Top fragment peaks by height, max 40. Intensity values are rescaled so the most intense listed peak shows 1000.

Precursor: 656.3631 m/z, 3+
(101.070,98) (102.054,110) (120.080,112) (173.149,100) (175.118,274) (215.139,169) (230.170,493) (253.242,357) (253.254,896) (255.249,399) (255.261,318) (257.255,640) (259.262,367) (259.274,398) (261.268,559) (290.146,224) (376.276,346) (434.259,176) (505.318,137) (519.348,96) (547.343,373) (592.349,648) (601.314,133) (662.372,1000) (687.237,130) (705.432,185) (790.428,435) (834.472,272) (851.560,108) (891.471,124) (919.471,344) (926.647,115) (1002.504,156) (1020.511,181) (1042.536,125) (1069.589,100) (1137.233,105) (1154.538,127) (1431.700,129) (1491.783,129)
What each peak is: y1+ +K(+229.16) (376.276) | y2+ +E (505.318) | y3+ +S (592.349) | y4+ +I (705.432) | y5+ +E (834.472) | b2+ +(+229.16)-FG (434.259) | b3+ +L (547.343) | b4+ +D (662.372) | b5+ +Q (790.428) | b6+ +E (919.471) | b7+ +T (1020.511) | b7-H2O+ (1002.504) | a3+ (519.348) | a6+ (891.471) | imm Q (101.070) | imm E (102.054) | imm F (120.080) | tag ion (230.170)
Likeliest peptide: (+229.16)-FGLDQETIEISEK(+229.16)
Confidence: 99%
PTMs: a TMT 6/10/11-plex tag on the N-terminus and a TMT 6/10/11-plex tag on K13 | Calculated mass: 1966.0665 Da | Error: +0.5 ppm | Bond coverage: 11 of 12 | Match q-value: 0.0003 | Order not shown by the fragments: F1-G2

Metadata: The origin of the sample is Mytilus galloprovincialis. Sample details: material: oocytes; multiplexed conditions: seawater control, DMSO 1.5 M, ethylene glycol 1.5 M, each cryoprotectant with flash freezing or monitored slow freezing; fraction: 4. Enzymatic digestion was performed using trypsin. Which instrument? LTQ Orbitrap Elite.